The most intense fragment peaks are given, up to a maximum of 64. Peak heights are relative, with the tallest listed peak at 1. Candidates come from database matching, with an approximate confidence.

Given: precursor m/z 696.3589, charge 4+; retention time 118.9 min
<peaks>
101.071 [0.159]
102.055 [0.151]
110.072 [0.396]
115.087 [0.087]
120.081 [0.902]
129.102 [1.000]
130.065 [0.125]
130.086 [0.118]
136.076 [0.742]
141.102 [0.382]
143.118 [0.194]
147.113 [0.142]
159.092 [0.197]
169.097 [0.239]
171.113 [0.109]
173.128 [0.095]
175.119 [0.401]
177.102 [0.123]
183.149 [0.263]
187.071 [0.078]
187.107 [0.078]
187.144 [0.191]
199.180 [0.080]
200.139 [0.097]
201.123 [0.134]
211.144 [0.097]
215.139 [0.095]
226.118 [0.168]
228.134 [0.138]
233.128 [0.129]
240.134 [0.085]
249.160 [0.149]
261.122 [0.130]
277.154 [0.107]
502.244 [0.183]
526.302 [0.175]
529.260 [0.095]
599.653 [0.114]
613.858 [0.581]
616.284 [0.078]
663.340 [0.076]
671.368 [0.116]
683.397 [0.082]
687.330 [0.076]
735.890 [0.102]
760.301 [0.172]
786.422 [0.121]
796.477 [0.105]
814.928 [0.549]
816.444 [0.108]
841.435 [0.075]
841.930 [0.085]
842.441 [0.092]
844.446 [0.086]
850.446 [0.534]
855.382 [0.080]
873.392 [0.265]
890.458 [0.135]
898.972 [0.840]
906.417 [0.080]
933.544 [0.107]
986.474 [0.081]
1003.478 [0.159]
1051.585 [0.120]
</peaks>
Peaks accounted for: 175.119: y1, 613.858: y9²⁺, 671.368: y10²⁺, 735.890: y11²⁺, 786.422: y12²⁺, 814.928: y13²⁺, 850.446: y14²⁺, 898.972: y15²⁺, 599.653: y15³⁺, 842.441: y22³⁺, 187.071: b2, 873.392: b9, 986.474: b10, 683.397: y5-NH3, 796.477: y6-NH3, 933.544: y7-NH3, 841.435: y14-H2O²⁺, 841.930: y14-NH3²⁺, 890.458: y15-NH3²⁺, 855.382: b9-H2O, 141.102: PA-CO internal, 169.097: PA internal, 183.149: LP-CO internal, 211.144: LP internal, 226.118: PAG internal, 249.160: YI-CO internal, 277.154: YI internal, 101.071: imm. Q, 102.055: imm. E, 110.072: imm. H, 136.076: imm. Y
Candidate sequences:
#1 ADASKGDDLLPAGTEDYIHIRIQQR - confident
Modified residues: none | Formula: C119H192N36O41 | Error: +0.7 ppm | Intensity explained: 57% | Taxon: Homo sapiens | Observed mass: 2781.406 Da | Order not shown by the fragments: A1-D2, S4-L9, Y17-Q24

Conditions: The sample under study is from Homo sapiens. Fragmentation by HCD.